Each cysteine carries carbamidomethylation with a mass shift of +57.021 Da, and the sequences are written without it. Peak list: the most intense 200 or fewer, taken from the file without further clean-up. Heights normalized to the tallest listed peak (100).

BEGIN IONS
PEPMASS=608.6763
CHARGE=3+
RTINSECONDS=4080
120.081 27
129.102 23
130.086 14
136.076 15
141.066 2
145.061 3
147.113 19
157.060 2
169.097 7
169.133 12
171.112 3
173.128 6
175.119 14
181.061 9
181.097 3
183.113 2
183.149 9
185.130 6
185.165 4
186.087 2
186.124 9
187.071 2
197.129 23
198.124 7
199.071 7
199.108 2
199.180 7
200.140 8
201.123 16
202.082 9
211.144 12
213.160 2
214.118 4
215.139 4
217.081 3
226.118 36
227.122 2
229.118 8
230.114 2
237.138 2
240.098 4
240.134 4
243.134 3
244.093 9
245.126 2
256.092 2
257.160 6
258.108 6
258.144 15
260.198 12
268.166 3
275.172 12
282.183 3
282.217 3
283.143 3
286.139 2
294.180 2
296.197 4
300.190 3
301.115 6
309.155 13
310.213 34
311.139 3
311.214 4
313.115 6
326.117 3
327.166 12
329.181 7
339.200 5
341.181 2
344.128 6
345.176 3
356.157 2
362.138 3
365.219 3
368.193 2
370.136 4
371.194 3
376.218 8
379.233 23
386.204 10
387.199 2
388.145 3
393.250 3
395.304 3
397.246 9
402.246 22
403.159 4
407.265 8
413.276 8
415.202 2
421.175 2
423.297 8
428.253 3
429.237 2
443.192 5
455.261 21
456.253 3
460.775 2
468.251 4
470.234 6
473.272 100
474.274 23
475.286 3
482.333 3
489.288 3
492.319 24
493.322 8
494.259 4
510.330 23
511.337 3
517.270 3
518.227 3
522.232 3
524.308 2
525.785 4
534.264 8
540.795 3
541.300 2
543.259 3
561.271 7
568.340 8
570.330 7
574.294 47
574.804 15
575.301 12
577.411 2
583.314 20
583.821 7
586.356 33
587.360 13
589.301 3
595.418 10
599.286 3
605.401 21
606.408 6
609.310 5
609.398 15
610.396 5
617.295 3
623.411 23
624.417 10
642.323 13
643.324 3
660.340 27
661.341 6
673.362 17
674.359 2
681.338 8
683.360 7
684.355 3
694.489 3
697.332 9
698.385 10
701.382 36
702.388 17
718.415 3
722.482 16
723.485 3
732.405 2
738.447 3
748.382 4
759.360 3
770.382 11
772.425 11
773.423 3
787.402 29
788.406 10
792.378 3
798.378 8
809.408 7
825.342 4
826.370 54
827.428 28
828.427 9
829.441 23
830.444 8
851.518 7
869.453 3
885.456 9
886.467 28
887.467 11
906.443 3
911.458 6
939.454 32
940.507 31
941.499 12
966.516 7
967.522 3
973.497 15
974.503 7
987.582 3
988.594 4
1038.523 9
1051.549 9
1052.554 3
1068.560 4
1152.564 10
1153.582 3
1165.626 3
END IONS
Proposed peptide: LPVISLVESGGADLPTQK [secure]
Modifications: none
Error: +1.7 ppm
Intensity explained: 43%
Bond coverage: 16 of 17
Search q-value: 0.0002
Source protein: Probable biotin-dependent acyl-coenzyme A carboxylase beta2 subunit (accD2, O86318)
Protein positions: 133-150
Species: Mycobacterium tuberculosis
Residues whose order the peaks leave open: L1-P2
Interpreted peaks: 147.11 is y1; 275.17 is y2; 376.22 is y3; 473.27 is y4; 237.14 is y4(2+); 586.36 is y5; 701.38 is y6; 772.43 is y7; 829.44 is y8; 886.47 is y9; 973.50 is y10; 211.14 is b2; 310.21 is b3; 423.30 is b4; 510.33 is b5; 623.41 is b6; 722.48 is b7; 851.52 is b8; 129.10 is y1-H2O; 130.09 is y1-NH3; 257.16 is y2-H2O; 258.14 is y2-NH3; 455.26 is y4-H2O; 568.34 is y5-H2O; 684.36 is y6-NH3; 543.26 is y11-NH3(2+); 492.32 is b5-H2O; 605.40 is b6-H2O; 183.15 is a2; 282.22 is a3; 395.30 is a4; 482.33 is a5; 595.42 is a6; 694.49 is a7; 186.09 is int(GGA); 202.08 is int(SGG); 244.09 is int(GAD); 282.18 is int(VIS-H2O); 300.19 is int(VIS); 301.12 is int(GGAD); 309.16 is int(PTQ-H2O); 327.17 is int(PTQ); 397.25 is int(PVIS); 413.28 is int(VISL); 429.24 is int(SLVE); 609.40 is int(PVISLV); 311.21 is b3 13C; 474.27 is y4 13C; 493.32 is b5-H2O 13C; 511.34 is b5 13C; 587.36 is y5 13C; 606.41 is b6-H2O 13C; 610.40 is int(PVISLV) 13C; 624.42 is b6 13C; 702.39 is y6 13C; 723.49 is b7 13C; 773.42 is y7 13C; 830.44 is y8 13C; 887.47 is y9 13C; 974.50 is y10 13C

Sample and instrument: Sample organism: Mycobacterium tuberculosis TBR27. Experimental condition: material: inner membrane domain fraction; medium: Middlebrook 7H9 with OADC. The proteins were cleaved with trypsin. Acquisition was done on Q Exactive.